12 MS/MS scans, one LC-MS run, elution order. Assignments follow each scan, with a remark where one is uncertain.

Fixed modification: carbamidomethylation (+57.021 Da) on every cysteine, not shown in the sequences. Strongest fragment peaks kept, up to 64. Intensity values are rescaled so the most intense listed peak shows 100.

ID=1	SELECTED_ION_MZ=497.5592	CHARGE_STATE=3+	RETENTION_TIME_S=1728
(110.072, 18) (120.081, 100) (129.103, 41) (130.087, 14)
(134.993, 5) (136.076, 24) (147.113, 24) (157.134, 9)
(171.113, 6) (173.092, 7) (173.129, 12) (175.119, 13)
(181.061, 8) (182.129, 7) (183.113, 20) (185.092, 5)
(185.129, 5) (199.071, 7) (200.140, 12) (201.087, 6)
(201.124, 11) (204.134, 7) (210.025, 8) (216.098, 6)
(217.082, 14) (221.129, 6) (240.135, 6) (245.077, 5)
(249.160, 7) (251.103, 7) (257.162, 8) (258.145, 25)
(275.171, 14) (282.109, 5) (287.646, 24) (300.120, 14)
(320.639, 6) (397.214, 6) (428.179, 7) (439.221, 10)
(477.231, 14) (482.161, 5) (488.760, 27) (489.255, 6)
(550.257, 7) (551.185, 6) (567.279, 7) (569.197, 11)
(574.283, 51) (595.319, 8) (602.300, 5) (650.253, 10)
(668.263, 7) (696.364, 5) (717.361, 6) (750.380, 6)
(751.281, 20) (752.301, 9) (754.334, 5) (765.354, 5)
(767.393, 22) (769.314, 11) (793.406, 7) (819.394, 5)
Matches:
  DGGDHSVTFPSDQK selected as M+1	firm, 99%
What each peak is:
y1 147.11
y2 275.17
y4 477.23
y5 574.28
y5^2+ 287.65
b5 482.16
b6 569.20
b7 668.26
b8 769.31
y1-H2O 129.10
y1-NH3 130.09
y2-H2O 257.16
y2-NH3 258.15
b6-H2O 551.19
b7-H2O 650.25
internal-VT-CO 173.13
internal-VT-H2O 183.11
internal-PS 185.09
internal-VT 201.12
internal-PSD-H2O 282.11
internal-PSD 300.12
internal-PSDQ 428.18
immonium H 110.07
immonium F 120.08

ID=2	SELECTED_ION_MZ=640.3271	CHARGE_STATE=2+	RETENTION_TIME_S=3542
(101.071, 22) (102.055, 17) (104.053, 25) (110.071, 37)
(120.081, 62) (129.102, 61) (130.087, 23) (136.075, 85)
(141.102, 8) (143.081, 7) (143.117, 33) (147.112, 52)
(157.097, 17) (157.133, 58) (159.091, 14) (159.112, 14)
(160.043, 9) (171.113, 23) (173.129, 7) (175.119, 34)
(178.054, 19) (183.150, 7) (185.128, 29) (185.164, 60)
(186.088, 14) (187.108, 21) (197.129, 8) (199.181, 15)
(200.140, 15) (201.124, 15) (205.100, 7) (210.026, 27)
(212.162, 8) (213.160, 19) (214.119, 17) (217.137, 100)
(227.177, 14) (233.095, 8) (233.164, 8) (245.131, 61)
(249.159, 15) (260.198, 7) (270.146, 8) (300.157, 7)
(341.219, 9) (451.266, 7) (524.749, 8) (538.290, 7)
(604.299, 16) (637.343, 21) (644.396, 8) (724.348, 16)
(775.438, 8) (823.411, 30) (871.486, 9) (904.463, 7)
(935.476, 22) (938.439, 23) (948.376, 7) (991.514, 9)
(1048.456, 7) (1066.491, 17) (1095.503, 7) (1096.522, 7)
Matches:
  IVQDADWIYR selected as M+1	firm, 99%
What each peak is:
y1 175.12
y3 451.27
y4 637.34
y6 823.41
y7 938.44
y8 1066.49
b2 213.16
b3 341.22
y8-H2O^2+ 524.75
a2 185.16
immonium Q 101.07
immonium Y 136.08
immonium W 159.09

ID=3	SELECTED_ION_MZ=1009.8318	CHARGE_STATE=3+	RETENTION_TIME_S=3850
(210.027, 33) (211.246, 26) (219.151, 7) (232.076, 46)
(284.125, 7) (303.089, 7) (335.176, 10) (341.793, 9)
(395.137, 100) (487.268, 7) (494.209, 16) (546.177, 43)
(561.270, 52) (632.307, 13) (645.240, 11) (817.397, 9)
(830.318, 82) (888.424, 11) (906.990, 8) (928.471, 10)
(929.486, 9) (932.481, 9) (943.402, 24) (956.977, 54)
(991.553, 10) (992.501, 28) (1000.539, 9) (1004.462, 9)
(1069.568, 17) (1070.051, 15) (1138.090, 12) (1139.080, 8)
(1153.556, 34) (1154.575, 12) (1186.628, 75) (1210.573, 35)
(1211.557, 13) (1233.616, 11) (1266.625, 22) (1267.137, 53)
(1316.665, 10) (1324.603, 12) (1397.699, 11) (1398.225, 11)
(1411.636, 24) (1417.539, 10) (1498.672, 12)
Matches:
  CAYVCPHAVIRPVALTAEEAANAPEGMK selected as M+2	good, 90%
What each peak is:
y3 335.18
y5 561.27
y6 632.31
y8 817.40
y9 888.42
y21^2+ 1069.57
y22^2+ 1138.09
y23^2+ 1186.63
y24^2+ 1266.63
y26^2+ 1397.70
b2 232.08
b3 395.14
b4 494.21
internal-PEG 284.13
y24^2+ isotope 1267.14

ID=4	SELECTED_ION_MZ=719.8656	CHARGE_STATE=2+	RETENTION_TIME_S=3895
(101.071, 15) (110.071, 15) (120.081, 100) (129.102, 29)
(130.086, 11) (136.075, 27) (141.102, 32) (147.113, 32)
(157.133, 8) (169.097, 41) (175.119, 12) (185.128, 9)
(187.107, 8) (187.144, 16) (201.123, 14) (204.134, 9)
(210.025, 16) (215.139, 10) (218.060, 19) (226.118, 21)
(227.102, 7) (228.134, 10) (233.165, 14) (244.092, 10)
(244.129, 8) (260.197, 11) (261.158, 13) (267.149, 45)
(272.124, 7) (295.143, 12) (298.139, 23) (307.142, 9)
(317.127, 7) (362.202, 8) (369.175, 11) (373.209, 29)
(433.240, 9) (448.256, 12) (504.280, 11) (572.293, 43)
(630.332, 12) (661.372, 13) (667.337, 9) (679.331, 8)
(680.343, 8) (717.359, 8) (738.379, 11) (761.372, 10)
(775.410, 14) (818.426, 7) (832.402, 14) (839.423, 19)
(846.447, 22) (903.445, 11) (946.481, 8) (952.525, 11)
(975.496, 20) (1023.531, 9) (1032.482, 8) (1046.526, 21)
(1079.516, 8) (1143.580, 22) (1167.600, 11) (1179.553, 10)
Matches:
  FFPAEANGGVGMLK selected as M+1	firm, 99%
What each peak is:
y1 147.11
y2 260.20
y4 448.26
y7 661.37
y8 775.41
y9 846.45
y10 975.50
y11 1046.53
y12 1143.58
y12^2+ 572.29
b2 295.14
y1-H2O 129.10
y1-NH3 130.09
a2 267.15
internal-AEA 272.12
internal-PAE 298.14
internal-PAEA 369.18
immonium F 120.08

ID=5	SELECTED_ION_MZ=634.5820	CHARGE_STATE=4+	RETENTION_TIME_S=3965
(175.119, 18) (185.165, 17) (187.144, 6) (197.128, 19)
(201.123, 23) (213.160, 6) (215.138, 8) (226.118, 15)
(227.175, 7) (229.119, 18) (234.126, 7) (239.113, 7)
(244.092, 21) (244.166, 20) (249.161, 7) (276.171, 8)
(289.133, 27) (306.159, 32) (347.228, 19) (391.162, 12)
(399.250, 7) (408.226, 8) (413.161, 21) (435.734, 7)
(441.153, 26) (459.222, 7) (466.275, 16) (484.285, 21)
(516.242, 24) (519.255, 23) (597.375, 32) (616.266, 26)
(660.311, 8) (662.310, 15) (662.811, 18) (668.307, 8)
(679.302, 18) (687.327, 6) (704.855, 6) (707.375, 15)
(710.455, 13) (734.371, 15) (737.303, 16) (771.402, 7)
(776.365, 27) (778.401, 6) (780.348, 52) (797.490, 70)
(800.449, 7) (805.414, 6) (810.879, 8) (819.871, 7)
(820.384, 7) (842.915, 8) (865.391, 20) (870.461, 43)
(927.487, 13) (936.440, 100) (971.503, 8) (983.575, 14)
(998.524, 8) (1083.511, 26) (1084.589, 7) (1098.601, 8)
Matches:
  MGDHPQAKPVFDLDSVSLLHTVK selected as M+1	firm, 99%
What each peak is:
y3 347.23
y4 484.29
y5 597.38
y6 710.46
y7 797.49
y7^2+ 399.25
y9 983.58
y10 1098.60
b4 441.15
b7 737.30
b8 865.39
b8^3+ 289.13
b12^2+ 662.31
b14^2+ 776.37
b15^2+ 819.87
y4-H2O 466.28
b15-H2O^2+ 810.88
a4 413.16
internal-PVFD 459.22
b12^2+ isotope 662.81

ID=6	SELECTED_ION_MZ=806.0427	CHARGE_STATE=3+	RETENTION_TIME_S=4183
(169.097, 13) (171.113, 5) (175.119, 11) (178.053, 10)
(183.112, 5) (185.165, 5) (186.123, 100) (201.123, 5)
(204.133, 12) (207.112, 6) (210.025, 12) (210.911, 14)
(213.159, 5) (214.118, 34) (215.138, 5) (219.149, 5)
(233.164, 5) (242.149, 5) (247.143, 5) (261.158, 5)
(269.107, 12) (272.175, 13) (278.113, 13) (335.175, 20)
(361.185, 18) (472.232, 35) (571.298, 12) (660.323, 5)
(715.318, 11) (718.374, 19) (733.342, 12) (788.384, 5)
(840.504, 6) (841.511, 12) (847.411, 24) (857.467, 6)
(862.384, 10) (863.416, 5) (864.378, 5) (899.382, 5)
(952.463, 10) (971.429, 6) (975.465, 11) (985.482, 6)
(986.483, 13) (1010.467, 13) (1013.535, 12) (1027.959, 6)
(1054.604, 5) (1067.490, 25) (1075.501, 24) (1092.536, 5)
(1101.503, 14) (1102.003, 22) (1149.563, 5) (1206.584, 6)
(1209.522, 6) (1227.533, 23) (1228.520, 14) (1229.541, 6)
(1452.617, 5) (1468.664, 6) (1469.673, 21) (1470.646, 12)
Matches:
  NVFLDKNDEICGYEFVHMGK selected as M+1	firm, 99%
What each peak is:
y2 204.13
y3 335.18
y4 472.23
y5 571.30
y6 718.37
y7 847.41
y8 1010.47
y9 1067.49
y10 1227.53
y12 1469.67
y16^2+ 971.43
y17^2+ 1027.96
y18^2+ 1101.50
b2 214.12
b3 361.19
b9 1075.50
y10-H2O 1209.52
y12-NH3 1452.62
a2 186.12
internal-VF-CO 219.15
internal-FL-CO 233.16
internal-VF 247.14
internal-FL 261.16
internal-HM 269.11
y18^2+ isotope 1102.00

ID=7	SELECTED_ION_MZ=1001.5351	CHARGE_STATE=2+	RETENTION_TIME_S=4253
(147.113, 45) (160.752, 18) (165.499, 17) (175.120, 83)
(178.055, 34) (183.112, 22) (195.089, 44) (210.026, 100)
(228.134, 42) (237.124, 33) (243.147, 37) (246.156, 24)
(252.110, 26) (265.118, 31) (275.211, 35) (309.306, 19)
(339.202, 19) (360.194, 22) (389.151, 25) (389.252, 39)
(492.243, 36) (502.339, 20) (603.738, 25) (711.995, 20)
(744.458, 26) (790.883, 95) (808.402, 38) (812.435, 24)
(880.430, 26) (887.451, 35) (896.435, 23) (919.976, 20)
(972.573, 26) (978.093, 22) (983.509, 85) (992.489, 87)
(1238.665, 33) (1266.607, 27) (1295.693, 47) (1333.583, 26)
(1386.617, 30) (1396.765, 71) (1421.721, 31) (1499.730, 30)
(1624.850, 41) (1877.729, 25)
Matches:
  YTLNITGHELDEILNKK selected as M+1	firm, 99%
What each peak is:
y1 147.11
y2 275.21
y3 389.25
y4 502.34
y6 744.46
y8 972.57
y10 1238.67
y11 1295.69
y12 1396.77
y14^2+ 812.44
b2 265.12
b4 492.24
b13 1499.73
b3-H2O 360.19
a2 237.12

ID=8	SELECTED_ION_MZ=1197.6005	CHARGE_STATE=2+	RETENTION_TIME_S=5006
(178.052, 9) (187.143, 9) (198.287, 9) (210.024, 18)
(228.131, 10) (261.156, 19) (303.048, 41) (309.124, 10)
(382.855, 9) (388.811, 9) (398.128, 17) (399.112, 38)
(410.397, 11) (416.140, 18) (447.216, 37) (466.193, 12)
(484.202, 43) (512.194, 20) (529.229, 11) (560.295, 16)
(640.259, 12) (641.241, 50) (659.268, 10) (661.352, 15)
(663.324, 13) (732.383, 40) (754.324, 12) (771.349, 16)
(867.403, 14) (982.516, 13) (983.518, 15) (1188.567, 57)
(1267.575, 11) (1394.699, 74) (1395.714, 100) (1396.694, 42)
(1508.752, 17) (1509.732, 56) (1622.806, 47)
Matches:
  QGDDIEILNPEWHIATLGEGGK selected as M+2	fair, 70%
  QGDDIEILN[+0.9840]PEWHIATLGEGGK selected as M+1	speculative, 30%
Deamidation and a 13C precursor both add about 1 Da.
What each peak is for the first candidate:
y3 261.16
y5 447.22
y6 560.30
y7 661.35
y8 732.38
y10 982.52
y13 1394.70
y14 1508.75
b4 416.14
b5 529.23
b7 771.35
b4-H2O 398.13
b4-NH3 399.11
b5-NH3 512.19
b6-H2O 640.26
b6-NH3 641.24
b7-NH3 754.32
b8-NH3 867.40
internal-PEWHI 663.32
y10 isotope 983.52
y13 isotope 1395.71

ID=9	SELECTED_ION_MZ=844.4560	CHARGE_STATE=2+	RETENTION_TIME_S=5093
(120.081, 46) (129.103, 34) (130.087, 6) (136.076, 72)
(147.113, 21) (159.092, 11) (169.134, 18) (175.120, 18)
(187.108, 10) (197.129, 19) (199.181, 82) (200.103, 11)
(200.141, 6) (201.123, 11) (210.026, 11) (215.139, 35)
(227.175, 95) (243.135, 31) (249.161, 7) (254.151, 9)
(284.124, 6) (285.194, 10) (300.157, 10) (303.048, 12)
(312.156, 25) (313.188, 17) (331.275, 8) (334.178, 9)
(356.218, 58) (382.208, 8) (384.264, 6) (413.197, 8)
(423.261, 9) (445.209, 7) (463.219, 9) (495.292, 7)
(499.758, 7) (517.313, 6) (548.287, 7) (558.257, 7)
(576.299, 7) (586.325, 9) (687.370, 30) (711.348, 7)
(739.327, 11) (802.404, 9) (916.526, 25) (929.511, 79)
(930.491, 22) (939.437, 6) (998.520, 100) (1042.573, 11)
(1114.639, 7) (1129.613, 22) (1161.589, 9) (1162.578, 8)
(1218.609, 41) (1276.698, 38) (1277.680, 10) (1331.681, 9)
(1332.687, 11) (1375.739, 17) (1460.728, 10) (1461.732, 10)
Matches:
  ILEIGYPVDTYYLK selected as M+1	firm, 99%
What each peak is:
y1 147.11
y3 423.26
y4 586.33
y5 687.37
y6 802.40
y8 998.52
y8^2+ 499.76
y9 1161.59
y10 1218.61
y11 1331.68
y12 1460.73
b2 227.18
b3 356.22
y1-H2O 129.10
y1-NH3 130.09
a2 199.18
internal-PV-CO 169.13
internal-PV 197.13
internal-LE-CO 215.14
internal-LE 243.14
internal-EIG 300.16
internal-PVD 312.16
internal-IGY 334.18
internal-EIGY 463.22
internal-PVDTYY 739.33
immonium Y 136.08
y11 isotope 1332.69
y12 isotope 1461.73

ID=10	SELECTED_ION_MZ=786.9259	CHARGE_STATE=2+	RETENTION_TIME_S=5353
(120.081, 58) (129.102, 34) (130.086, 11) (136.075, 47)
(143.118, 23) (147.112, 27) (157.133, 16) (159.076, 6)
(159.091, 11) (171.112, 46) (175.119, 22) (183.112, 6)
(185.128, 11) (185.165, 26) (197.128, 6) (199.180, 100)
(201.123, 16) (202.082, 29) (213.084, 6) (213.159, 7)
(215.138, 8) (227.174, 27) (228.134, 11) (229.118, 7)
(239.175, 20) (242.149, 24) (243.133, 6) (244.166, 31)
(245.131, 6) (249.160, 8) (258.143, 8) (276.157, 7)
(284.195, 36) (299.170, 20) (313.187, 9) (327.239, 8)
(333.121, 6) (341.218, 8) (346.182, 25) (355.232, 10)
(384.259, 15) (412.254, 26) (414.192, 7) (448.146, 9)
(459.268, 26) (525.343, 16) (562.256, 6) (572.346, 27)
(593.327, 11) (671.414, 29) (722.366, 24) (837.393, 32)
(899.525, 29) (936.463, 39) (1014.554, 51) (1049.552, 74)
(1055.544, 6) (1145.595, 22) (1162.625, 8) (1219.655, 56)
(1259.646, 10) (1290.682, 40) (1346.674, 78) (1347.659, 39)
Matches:
  LISNMDIDVILGGGR	firm, 99%
What each peak is:
y1 175.12
y4 346.18
y5 459.27
y6 572.35
y7 671.41
y9 899.53
y10 1014.55
y11 1145.60
y12 1259.65
y13 1346.67
b2 227.17
a2 199.18
internal-LGG 228.13
internal-ILG 284.20
internal-SNM 333.12
internal-ILGG 341.22
internal-SNMD 448.15

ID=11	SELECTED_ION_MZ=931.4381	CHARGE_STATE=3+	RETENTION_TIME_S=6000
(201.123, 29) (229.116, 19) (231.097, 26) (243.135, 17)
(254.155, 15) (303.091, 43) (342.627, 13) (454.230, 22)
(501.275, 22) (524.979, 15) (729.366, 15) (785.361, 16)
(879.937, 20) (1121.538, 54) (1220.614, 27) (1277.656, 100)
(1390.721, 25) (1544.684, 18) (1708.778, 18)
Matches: not identified

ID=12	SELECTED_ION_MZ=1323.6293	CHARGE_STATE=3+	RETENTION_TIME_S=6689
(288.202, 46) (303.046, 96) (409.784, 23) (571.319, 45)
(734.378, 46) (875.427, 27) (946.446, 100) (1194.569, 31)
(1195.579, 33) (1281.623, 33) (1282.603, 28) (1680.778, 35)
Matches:
  FSGDSGDGM[+15.9949]QLAGNIFSNISATVGNDISTFPDYPADIR selected as M+3	tentative, 45%
  FSGDSGDGM[+15.9949]QLAGNIFSN[+0.9840]ISATVGNDISTFPDYPADIR selected as M+2	speculative, 5%
  FSGDSGDGM[+15.9949]QLAGN[+0.9840]IFSNISATVGNDISTFPDYPADIR selected as M+2	speculative, 5%
Deamidation and a 13C precursor both add about 1 Da.
What each peak is for the first candidate:
y2 288.20
y5 571.32
y6 734.38
y8 946.45
y10 1194.57
y11 1281.62
y15 1680.78
y10 isotope 1195.58

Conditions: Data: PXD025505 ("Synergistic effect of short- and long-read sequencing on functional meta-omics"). Experimental condition: organism: human gut metagenome; material: feces; clinical group: healthy; extract: protein fraction from sequential DNA/RNA/protein extraction, in-gel tryptic digest. Digestion of the proteins employed trypsin. The instrument used was Q Exactive HF.